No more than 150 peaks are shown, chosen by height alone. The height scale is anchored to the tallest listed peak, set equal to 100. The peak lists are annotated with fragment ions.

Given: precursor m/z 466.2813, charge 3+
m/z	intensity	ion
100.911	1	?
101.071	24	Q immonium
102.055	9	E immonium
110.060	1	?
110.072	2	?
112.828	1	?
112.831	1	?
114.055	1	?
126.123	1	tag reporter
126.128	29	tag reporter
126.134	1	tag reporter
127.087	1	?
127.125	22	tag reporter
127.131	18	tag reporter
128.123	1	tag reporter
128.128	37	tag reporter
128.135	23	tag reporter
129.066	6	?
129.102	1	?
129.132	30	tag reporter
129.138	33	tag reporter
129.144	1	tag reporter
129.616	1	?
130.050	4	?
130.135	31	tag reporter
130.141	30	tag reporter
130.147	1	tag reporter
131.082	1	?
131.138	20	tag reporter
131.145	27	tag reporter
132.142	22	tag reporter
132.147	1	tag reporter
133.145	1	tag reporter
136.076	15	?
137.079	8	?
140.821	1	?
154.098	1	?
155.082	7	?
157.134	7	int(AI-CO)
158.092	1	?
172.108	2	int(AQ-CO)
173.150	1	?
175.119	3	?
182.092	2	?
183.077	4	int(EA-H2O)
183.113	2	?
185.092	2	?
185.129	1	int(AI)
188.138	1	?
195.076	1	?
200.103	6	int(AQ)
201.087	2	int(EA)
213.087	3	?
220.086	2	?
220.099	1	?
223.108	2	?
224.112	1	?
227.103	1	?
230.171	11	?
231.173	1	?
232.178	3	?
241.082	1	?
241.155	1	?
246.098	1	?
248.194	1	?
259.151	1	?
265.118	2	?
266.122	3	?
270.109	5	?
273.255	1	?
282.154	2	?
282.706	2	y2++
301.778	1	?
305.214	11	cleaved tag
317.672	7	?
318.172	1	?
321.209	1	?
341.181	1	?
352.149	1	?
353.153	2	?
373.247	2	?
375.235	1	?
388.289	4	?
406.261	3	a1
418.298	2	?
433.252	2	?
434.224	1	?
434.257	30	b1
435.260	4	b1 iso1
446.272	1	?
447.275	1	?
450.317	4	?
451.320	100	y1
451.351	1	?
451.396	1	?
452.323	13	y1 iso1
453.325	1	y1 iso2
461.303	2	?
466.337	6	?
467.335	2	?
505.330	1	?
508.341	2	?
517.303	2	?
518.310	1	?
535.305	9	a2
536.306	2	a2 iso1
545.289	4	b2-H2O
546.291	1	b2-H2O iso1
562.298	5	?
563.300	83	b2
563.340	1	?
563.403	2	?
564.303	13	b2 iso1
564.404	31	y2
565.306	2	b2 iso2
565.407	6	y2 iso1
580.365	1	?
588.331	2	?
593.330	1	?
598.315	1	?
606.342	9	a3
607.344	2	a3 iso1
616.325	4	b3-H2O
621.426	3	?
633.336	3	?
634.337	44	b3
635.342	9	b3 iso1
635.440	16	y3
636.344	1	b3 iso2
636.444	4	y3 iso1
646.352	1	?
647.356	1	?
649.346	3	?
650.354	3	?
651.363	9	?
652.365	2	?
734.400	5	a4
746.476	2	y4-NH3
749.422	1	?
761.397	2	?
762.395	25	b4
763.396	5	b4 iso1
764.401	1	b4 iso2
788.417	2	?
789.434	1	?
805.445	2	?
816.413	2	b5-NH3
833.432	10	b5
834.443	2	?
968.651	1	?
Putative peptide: (tmtpro)-EEAQAIK(tmtpro)
Chance of being right: 0.99
Formula: C49[13C]14H107N11[15N]4O19; Precursor error: +0.1 ppm; Explained intensity: 80%; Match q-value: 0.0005; Measured neutral mass: 1395.822 Da; Residues whose order the peaks leave open: none
Further peaks fit a co-eluting peptide: (tmtpro)-ETGGVEAASLR/3 at m/z 465.26, with y1 175.119, y3 375.235, y4 446.272, y6 646.352, b4 649.346

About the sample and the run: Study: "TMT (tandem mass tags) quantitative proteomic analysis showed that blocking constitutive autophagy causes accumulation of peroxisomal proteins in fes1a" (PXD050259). The sample was sourced from Arabidopsis thaliana. Conditions of this sample: material: seedlings; medium: MS solid medium. enzyme=trypsin. MS/MS on Q Exactive HF, fragmentation by HCD.